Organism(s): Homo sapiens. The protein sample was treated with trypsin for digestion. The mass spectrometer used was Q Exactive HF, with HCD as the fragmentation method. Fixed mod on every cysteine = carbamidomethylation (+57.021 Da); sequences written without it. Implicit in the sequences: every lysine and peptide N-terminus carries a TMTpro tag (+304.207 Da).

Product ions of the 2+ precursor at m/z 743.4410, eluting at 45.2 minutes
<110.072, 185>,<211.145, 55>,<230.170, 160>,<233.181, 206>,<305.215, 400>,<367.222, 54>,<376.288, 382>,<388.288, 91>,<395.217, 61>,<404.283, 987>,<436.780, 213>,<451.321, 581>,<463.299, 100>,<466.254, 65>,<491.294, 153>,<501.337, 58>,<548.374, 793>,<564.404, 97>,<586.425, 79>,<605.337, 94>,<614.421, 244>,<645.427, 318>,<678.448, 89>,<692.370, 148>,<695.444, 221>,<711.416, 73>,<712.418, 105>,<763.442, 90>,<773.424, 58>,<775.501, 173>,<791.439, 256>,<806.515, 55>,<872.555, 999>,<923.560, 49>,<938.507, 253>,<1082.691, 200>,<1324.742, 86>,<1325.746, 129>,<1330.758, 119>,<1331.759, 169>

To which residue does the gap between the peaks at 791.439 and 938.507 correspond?
The residue matching the gap of 147.068 is phenylalanine (F), residue mass 147.068.

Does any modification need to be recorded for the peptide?
The answer is no.

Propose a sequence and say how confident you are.
WNSVFPK, confident

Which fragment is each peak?
305.215  intact tag
451.321  y1
463.299  a1
491.294  b1
548.374  y2
605.337  b2
692.370  b3
695.444  y3
763.442  a4
773.424  b4-H2O
791.439  b4
938.507  b5

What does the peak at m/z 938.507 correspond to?
mz=938.507; ion=b5; description=the first 5 residues (WNSVF), charge 1+

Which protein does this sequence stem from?
Dual E2 ubiquitin-conjugating enzyme/E3 ubiquitin-protein ligase BIRC6 (BIRC6, Q9NR09), residues 706 to 712.

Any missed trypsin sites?
No site was missed.